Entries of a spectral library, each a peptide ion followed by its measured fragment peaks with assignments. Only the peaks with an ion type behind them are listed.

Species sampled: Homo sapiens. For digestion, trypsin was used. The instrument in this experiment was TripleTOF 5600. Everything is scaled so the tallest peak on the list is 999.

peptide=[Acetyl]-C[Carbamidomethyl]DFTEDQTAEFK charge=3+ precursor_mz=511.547
203.05 (999) <b1>
294.18 (604) <y2>
494.27 (455) <y4>
175.05 (423) <a1>
120.08 (376) <imm. F>
595.30 (341) <y5>
838.40 (324) <y7>
476.24 (280) <y4-H2O>
1068.48 (254) <y9>
967.42 (253) <y8>
1050.49 (252) <y9-H2O>
706.36 (237) <y6-NH3>
364.15 (235) <int DFT>
Estimated confidence: firm

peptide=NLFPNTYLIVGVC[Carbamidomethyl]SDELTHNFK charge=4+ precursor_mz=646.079
120.08 (999) <imm. F>
753.36 (995) <y13²⁺>
228.13 (708) <b2>
703.85 (704) <y12²⁺>
1003.50 (704) <y8>
1250.59 (666) <y10>
625.79 (629) <y10²⁺>
136.07 (582) <imm. Y>
809.91 (461) <y14²⁺>
963.51 (455) <b8>
545.29 (455) <y4>
675.34 (409) <y11²⁺>
736.35 (390) <y19³⁺>
670.35 (380) <b6-NH3>
408.22 (373) <y3>
1090.51 (373) <y9>
946.50 (369) <b8-NH3>
833.38 (343) <b7-NH3>
375.22 (339) <b3>
200.14 (328) <a2>
759.43 (328) <y6>
866.46 (328) <y15²⁺>
Estimated confidence: firm